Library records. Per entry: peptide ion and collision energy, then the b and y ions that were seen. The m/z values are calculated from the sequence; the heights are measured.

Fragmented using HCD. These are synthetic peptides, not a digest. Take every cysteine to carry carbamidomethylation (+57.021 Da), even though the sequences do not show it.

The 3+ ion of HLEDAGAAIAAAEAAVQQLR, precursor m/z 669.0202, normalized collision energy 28
```
175.119; I=18 y1
288.203; I=8 y2
347.661; I=4 b7(2+)
383.180; I=17 b8(2+)
416.262; I=18 y3
439.722; I=55 b9(2+)
475.241; I=100 b10(2+)
510.759; I=60 b11(2+)
544.320; I=34 y4
546.278; I=37 b12(2+)
610.799; I=35 b13(2+)
643.389; I=37 y5
646.318; I=25 b14(2+)
681.836; I=10 b15(2+)
694.315; I=12 b7
714.426; I=47 y6
731.370; I=6 b16(2+)
765.353; I=50 b8
785.463; I=44 y7
878.437; I=23 b9
914.505; I=36 y8
949.474; I=15 b10
985.543; I=26 y9
1020.511; I=12 b11
1056.580; I=16 y10
1091.548; I=6 b12
1127.617; I=8 y11
```

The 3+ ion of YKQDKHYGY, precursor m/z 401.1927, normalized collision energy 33
```
182.081; I=100 y1
239.103; I=46 y2
292.166; I=20 b2
334.164; I=5 y5(2+)
400.706; I=17 b6(2+)
402.166; I=10 y3
420.224; I=8 b3
455.706; I=5 y7(2+)
510.749; I=7 b8(2+)
519.754; I=35 y8(2+)
535.251; I=6 b4
539.225; I=22 y4
667.320; I=15 y5
910.405; I=8 y7
```

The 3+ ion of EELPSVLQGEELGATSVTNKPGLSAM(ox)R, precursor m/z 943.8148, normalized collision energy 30
```
175.119; I=6 y1
259.092; I=100 b2
322.154; I=1 y2
372.177; I=16 b3
374.195; I=1 y7(2+)
393.191; I=2 y3
438.242; I=2 y8(2+)
469.229; I=2 b4
480.223; I=9 y4
495.263; I=1 y9(2+)
545.787; I=5 y10(2+)
595.322; I=2 y11(2+)
638.838; I=2 y12(2+)
650.329; I=1 y6
655.330; I=13 b6
689.361; I=7 y13(2+)
724.880; I=4 y14(2+)
747.382; I=89 y7
753.391; I=20 y15(2+)
768.414; I=5 b7
809.933; I=14 y16(2+)
874.454; I=14 y17(2+)
875.477; I=13 y8
896.472; I=2 b8
938.975; I=8 y18(2+)
953.494; I=9 b9
967.486; I=75 y19(2+)
989.520; I=10 y9
1031.515; I=46 y20(2+)
1088.057; I=68 y21(2+)
1090.558; I=20 b21(2+)
1090.567; I=20 y10
1137.592; I=13 y22(2+)
1181.108; I=15 y23(2+)
1189.636; I=10 y11
1229.634; I=62 y24(2+)
1276.668; I=7 y12
1377.715; I=11 y13
1505.774; I=9 y15
```